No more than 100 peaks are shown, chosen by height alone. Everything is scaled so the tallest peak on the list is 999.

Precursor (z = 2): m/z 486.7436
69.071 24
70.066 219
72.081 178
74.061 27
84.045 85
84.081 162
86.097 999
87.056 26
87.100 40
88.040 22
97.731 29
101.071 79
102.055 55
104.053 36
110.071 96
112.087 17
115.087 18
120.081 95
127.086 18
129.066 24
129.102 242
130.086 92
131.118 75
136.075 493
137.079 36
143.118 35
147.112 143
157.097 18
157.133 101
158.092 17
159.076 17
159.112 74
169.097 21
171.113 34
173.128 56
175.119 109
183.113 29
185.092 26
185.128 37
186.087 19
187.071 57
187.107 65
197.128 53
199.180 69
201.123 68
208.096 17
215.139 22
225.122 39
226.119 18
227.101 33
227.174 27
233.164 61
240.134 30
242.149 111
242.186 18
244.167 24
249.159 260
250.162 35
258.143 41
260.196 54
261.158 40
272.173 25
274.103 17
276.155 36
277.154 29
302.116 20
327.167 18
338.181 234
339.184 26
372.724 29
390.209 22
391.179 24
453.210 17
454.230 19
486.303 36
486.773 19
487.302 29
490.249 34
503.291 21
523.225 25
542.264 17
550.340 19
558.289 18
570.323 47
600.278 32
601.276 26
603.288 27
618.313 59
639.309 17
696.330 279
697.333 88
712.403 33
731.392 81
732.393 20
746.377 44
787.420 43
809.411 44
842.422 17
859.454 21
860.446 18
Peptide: YLGSVDYR
Estimated probability: 99%
Modified residues: none
Elemental formula: C44H65N11O14
Calculated mass: 971.4712 Da
Mass error: +1.4 ppm
Share of listed intensity explained: 48%
Backbone bonds with an ion: 6 of 7
Source protein: Phosphofurin acidic cluster sorting protein 2 (Pacs2, Q3V3Q7)
Measured neutral mass: 971.473 Da
Residues whose order the peaks leave open: S4-V5
Fragment annotation:
86.097 → L/I immonium
136.075 → Y immonium
696.330 → y6
249.159 → a2
338.181 → y2
72.081 → V immonium
175.119 → y1
697.333 → y6 M+1
159.112 → int. SV-CO
187.107 → int. SV
809.411 → y7
258.143 → int. LGS
87.100 → L/I immonium M+1
137.079 → Y immonium M+1
143.118 → int. LG-CO
250.162 → a2 M+1
171.113 → int. LG
240.134 → int. LGS-H2O
277.154 → b2
339.184 → y2 M+1
88.040 → D immonium
169.097 → int. SV-H2O
158.092 → y1-NH3
453.210 → y3
112.087 → R-NH3 immonium
639.309 → y5

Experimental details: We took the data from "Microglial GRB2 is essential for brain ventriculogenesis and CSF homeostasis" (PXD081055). The biological material was derived from Mus musculus. Experimental condition: material: whole brain; genotype: wild type (Grb2 fl/fl control). Enzyme: trypsin. The instrument was Q Exactive Plus, and the fragmentation method was HCD.